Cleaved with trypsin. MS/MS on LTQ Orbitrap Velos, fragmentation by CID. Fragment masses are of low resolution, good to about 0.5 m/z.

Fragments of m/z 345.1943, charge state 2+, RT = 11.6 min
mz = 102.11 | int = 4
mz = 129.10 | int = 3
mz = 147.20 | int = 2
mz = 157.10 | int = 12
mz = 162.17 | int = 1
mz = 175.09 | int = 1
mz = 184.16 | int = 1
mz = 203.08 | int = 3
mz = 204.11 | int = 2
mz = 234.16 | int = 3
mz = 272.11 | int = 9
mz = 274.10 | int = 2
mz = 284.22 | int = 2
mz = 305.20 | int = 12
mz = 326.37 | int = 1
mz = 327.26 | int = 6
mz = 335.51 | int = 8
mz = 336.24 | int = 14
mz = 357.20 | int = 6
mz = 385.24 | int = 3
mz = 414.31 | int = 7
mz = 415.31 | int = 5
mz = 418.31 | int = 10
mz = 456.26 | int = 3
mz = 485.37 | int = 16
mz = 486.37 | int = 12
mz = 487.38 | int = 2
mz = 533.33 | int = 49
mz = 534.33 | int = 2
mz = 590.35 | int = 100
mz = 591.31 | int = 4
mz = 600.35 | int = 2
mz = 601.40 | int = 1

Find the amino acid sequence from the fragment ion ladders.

The precursor at m/z 345.1943, charge 2+, has a neutral mass of 688.374 Da.

y ions, from the C-terminus, starting at water plus a proton (19.018):
y1 147.20: +128.18 = K/Q
y2 234.16: +86.96 = S
y3 305.20: +71.04 = A
y4 418.31: +113.11 = L/I
y5 533.33: +115.02 = D
y6 590.35: +57.02 = G
From the last y ion up to MH+: 99.03 = V

The b ions, taken from the N-terminus, build up from a proton (1.007):
b? 157.10: +156.09 = a gap that fits R, or G + V (order open)
b? 272.11: +115.01 = D
b? 385.24: +113.13 = L/I
b? 456.26: +71.02 = A
Last b ion to MH+ minus water: 215.11 = a gap that fits K/Q + S, or N + T (order open)

VGDIASK, calculated mass 688.376 Da, is the peptide that was matched. Caveat: nothing in these steps tells L from I or K from Q.

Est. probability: 99%
Assignments:
y1 +K	147.20
y2 +S	234.16
y3 +A	305.20
y4 +I	418.31
y5 +D	533.33
y6 +G	590.35
b2 +VG	157.10
b3 +D	272.11
b4 +I	385.24
b5 +A	456.26
a4	357.20
parent-H2O²⁺	336.24
y5 13C	534.33
y6 13C	591.31